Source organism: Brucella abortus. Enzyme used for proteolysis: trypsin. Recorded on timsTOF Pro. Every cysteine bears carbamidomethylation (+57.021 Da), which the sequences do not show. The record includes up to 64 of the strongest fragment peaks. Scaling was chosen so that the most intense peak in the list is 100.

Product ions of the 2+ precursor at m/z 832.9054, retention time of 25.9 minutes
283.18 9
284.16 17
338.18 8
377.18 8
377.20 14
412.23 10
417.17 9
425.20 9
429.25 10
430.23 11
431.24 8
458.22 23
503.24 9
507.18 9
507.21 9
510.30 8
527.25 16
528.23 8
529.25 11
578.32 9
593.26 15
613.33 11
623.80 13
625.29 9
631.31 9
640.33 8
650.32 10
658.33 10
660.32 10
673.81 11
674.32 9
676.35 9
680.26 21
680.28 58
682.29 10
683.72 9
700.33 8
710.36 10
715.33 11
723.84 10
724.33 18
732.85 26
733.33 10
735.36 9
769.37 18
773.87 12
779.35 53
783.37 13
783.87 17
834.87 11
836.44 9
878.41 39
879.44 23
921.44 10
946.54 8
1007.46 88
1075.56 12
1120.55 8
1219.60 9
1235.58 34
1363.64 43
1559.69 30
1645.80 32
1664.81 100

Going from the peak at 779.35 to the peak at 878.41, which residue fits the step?
With a residue mass of 99.07, valine (V) matches the gap of 99.06.

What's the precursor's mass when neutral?
First m/z − 1.00728, then × 2: 1663.796 Da.

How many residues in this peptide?
It has 15 residues.

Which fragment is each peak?
y3+ 377.18, y5+ 593.26, y6+ 680.28, y7+ 779.35, y8+ 878.41, y9+ 1007.46, y10+ 1120.55, y11+ 1235.58, y12+ 1363.64, y13++ 732.85, y14++ 783.37, b4+ 430.23, b6+ 658.33, y12-NH3++ 673.81, y13-H2O++ 723.84, y13-NH3++ 724.33, b3-H2O+ 284.16, b4-H2O+ 412.23, b5-H2O+ 527.25, b5-NH3+ 528.23, b6-H2O+ 640.33, b7-H2O+ 769.37, internal TQN(+0.98)I 458.22, y14++ isotope 783.87

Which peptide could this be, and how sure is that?
VTTQN(+0.98)IEVVSTDSDR
Chance of being right: 99%
Other candidates: none found

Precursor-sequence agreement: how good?
The error is +3.7 ppm, given a calculated m/z of 832.9023.

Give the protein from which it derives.
Large ribosomal subunit protein uL3 (rplC, Q57CQ8), residues 171 to 185.

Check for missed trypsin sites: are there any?
Count: 0.

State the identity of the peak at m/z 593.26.
Assignment for m/z 593.26: y5+, i.e. the last 5 residues (TDSDR), charge 1+.